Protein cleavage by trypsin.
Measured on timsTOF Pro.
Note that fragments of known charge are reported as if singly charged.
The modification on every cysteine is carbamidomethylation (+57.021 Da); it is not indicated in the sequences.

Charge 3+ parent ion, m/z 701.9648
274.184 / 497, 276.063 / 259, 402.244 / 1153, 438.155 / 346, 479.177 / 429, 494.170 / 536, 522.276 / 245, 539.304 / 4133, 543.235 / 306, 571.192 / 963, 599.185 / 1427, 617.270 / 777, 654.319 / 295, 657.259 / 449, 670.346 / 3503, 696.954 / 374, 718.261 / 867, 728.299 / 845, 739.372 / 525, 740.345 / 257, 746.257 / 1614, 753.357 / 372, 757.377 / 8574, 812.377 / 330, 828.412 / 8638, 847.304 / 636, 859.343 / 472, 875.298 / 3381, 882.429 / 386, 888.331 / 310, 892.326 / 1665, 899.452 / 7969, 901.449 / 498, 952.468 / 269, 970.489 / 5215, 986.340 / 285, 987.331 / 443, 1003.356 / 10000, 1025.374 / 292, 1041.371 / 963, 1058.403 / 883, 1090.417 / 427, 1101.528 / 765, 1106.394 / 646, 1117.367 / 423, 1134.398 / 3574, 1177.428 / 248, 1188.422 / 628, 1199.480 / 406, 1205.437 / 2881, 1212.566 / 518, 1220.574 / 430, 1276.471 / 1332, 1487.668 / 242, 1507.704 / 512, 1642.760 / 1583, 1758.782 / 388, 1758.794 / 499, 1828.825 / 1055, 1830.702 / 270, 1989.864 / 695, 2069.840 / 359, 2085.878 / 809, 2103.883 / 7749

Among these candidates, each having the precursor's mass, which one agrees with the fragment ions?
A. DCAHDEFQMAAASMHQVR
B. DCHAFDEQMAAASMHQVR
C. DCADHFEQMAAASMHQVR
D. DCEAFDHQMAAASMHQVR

DCADHFEQMAAASMHQVR, option C. b and y ions matched to peaks: 20 for A, 19 for B, 22 for C and 18 for D.

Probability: 99%
Fragment annotation: y2 274.184, y3 402.244, y4 539.304, y5 670.346, y6 757.377, y7 828.412, y8 899.452, y9 970.489, y10 1101.528, y13^2+ 753.357, y14 1642.760, y16 1828.825, b2 276.063, b5 599.185, b6 746.257, b7 875.298, b7^2+ 438.155, b8 1003.356, b9 1134.398, b10 1205.437, b11 1276.471, b16 1830.702, y4-17 522.276, y6-18 739.372, y6-17 740.345, y8-17 882.429, y9-18 952.468, y11-17 1212.566, b8-17 986.340, b9-17 1117.367, b10-17 1188.422, a5 571.192, a6 718.261, a7 847.304, p 2103.883